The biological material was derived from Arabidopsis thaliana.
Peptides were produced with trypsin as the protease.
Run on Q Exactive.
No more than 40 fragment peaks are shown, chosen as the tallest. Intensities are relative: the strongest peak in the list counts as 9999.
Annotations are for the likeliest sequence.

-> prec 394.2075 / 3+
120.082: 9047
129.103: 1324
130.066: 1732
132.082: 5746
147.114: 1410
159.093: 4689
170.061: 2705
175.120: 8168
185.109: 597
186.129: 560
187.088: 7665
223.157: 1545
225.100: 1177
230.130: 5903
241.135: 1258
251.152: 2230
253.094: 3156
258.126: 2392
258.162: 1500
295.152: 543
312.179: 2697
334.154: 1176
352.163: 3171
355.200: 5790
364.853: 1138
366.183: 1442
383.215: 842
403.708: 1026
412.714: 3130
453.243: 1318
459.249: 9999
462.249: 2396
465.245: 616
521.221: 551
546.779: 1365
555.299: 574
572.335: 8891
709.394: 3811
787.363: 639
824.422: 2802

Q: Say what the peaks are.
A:
175.120  y1 +R
312.179  y2 +H
459.249  y3 +F
230.130  y3++
572.335  y4 +L
709.394  y5 +H
355.200  y5++
824.422  y6 +D
412.714  y6++
462.249  y7++ +V
258.126  b2 +AW
295.152  y2-NH3
403.708  y6-H2O++
453.243  y7-H2O++
546.779  y8-NH3++
223.157  HL-CO internal
225.100  DH-CO internal
251.152  HL internal
253.094  DH internal
352.163  VDH internal
465.245  VDHL internal
120.082  immonium F
159.093  immonium W

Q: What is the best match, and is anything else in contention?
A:
  AWVDHLFHR | 99%

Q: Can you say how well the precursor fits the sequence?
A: Error +5.8 ppm vs. calculated m/z 394.2052.

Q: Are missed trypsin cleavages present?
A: No site was missed.

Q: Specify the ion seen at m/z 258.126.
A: What appears at m/z 258.126 is b2, namely the first 2 residues (AW), charge 1+.

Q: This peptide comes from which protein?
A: Flavonol synthase/flavanone 3-hydroxylase (FLS1, Q96330), residues 128 to 136 (other genes whose proteins hold it: 4).